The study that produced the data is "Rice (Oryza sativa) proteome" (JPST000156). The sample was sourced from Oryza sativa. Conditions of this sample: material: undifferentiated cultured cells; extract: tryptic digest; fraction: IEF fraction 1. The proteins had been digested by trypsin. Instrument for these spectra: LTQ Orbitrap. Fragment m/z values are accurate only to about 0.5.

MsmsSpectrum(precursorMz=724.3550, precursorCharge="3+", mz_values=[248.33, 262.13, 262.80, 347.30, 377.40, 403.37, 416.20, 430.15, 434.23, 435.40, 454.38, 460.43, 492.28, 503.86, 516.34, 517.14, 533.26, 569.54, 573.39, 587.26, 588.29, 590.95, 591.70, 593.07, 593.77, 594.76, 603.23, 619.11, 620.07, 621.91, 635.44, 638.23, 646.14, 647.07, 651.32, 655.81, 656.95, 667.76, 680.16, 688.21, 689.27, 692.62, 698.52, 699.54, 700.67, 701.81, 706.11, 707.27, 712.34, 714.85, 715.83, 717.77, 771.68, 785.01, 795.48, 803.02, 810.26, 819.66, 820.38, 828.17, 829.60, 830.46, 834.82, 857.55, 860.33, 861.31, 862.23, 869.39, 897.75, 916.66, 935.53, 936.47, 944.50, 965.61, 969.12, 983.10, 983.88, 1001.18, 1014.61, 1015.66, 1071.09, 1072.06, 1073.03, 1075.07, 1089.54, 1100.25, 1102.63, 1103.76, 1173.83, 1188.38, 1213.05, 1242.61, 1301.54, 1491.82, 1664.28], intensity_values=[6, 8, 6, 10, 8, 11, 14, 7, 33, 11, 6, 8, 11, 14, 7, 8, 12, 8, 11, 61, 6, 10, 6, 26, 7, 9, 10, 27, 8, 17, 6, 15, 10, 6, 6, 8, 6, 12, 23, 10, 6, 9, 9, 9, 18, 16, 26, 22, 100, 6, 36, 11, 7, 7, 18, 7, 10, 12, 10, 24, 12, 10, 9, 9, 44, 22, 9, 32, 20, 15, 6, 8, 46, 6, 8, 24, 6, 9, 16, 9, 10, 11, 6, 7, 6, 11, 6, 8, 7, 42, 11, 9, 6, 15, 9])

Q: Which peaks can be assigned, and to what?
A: {"y2 +SR": 262.13, "y4 +GD": 434.23, "y5 +V": 533.26, "y6 +F": 680.16, "y7 +D": 795.48, "y9 +ST": 983.10, "y9(2+)": 492.28, "y12(2+) +DLV": 655.81, "y14(2+) +EE": 785.01, "y15(2+) +V": 834.82, "y17(2+) +GY": 944.50, "y18(2+) +I": 1001.18, "b6": 603.23, "b10": 1089.54, "b11 +V": 1188.38, "b11(2+)": 594.76, "b12(2+) +S": 638.23, "b15(2+) +TDF": 819.66, "b16(2+) +V": 869.39, "b17(2+) +G": 897.75, "y17-18(2+)": 935.53, "b16-18(2+)": 860.33, "y4 isotope": 435.40}

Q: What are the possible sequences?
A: GIIGYVEEDLVSTDFVGDSR (confident, 99%)

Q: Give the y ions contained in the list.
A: y2, y4, y5, y6, y7, y9, y12, y14, y15, y17 and y18.

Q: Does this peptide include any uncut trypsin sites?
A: Count: 0.

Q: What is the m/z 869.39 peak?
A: m/z 869.39 is identified as b16(2+), representing the first 16 residues (GIIGYVEEDLVSTDFV), charge 2+.

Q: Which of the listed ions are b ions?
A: b6, b10, b11, b12, b15, b16 and b17.